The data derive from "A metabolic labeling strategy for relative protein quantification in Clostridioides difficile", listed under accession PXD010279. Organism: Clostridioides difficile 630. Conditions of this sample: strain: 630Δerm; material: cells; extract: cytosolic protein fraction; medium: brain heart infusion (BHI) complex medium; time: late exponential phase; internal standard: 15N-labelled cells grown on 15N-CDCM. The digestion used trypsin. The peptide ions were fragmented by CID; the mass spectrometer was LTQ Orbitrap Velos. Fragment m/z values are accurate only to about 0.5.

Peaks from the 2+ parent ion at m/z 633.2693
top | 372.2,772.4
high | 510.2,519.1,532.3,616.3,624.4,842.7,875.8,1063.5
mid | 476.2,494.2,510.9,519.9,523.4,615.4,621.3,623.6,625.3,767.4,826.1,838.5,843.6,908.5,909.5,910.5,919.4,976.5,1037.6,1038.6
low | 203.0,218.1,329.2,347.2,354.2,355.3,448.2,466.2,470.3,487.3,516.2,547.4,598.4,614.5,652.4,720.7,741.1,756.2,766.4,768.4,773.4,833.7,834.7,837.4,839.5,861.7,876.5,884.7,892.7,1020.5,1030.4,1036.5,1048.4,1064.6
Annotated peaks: 218.1 (y2) | 510.2 (y4) | 625.3 (y5) | 772.4 (y6) | 919.4 (y7) | 976.5 (y8) | 1063.5 (y9) | 532.3 (y9^2+) | 203.0 (b2) | 494.2 (b5) | 756.2 (b7) | 1048.4 (b9) | 523.4 (y9-18^2+) | 476.2 (b5-18) | 1030.4 (b9-18) | 466.2 (a5) | 624.4 (parent-18^2+) | 773.4 (y6 13C) | 1064.6 (y9 13C)
Sequence: SDSGFFDYEAK - 99%
Formula: C57H76N12O21
Calculated mass: 1264.5248 Da
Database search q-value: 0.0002
Taxon: Clostridioides difficile
Stretches of unproven order: S1-D2, Y8-E9, A10-K11